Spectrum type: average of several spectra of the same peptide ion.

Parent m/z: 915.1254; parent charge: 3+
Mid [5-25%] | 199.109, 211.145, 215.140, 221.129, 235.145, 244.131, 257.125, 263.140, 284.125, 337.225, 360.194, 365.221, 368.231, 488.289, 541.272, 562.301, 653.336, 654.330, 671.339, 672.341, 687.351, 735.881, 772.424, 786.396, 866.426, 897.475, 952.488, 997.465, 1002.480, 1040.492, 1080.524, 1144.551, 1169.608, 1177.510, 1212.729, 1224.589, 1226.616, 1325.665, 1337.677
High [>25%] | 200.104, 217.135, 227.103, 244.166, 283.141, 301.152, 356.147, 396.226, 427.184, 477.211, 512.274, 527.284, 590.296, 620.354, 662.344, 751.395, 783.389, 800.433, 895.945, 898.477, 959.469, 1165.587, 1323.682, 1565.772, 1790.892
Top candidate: AQTLPEEALPQPMLNLMDMPGYRK - 0.99
Modified residues: none
Bonds covered: 11 of 23
Residues whose order the peaks leave open: A1-Q2, L4-A8, P10-Q11, P12-M13, N15-L16, P20-K24
Explained peaks:
200.104  b2
283.141  b3-H2O
284.125  b3-NH3
301.152  b3
356.147  internal PEE
396.226  b4-H2O
427.184  internal PEEA
620.354  y5
751.395  y6
783.389  y13^2+
866.426  y7
895.945  y15^2+
952.488  y16^2+
997.465  y8
1224.589  y10
1337.677  y11
1565.772  y13
1790.892  y15

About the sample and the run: This one is from Escherichia coli. Method used for fragmentation: HCD.